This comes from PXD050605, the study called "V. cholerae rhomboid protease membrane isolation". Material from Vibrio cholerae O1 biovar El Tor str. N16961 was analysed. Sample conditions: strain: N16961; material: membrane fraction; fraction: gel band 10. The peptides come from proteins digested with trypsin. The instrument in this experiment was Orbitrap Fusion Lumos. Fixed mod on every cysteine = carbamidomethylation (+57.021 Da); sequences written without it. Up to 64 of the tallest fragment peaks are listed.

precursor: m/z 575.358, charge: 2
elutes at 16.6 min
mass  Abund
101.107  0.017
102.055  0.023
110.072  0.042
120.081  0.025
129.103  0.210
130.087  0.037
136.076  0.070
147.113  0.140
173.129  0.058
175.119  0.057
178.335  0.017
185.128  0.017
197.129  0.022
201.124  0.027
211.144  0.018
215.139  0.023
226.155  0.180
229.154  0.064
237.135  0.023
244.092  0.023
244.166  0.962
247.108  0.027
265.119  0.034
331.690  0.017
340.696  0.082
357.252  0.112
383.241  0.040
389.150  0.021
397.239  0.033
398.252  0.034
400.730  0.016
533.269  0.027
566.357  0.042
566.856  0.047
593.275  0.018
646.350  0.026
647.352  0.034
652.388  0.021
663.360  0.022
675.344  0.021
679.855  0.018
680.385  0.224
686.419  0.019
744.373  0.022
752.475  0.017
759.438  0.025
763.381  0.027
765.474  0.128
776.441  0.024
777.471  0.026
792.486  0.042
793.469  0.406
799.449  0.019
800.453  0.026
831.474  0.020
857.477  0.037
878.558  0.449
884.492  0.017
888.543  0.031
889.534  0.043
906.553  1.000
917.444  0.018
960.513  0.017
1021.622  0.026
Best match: QLRPNAILPK
Estimated confidence: 0.99
Modified residues: none
Molecular formula: C52H92N16O13
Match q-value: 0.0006
Protein: Large ribosomal subunit protein bL35 (rpmI, O68845)
Measured neutral mass: 1148.701 Da
Matched peaks:
147.113 → y1
244.166 → y2
357.252 → y3
752.475 → y7
398.252 → b3
680.385 → b6
340.696 → b6^2+
793.469 → b7
397.239 → b7^2+
906.553 → b8
129.103 → y1-18
130.087 → y1-17
226.155 → y2-18
663.360 → b6-17
331.690 → b6-18^2+
776.441 → b7-17
888.543 → b8-18
889.534 → b8-17
652.388 → a6
765.474 → a7
878.558 → a8
566.357 → prec-18^2+
185.128 → int. AI
211.144 → int. LP
101.107 → imm(K)
566.856 → prec-18^2+ 13C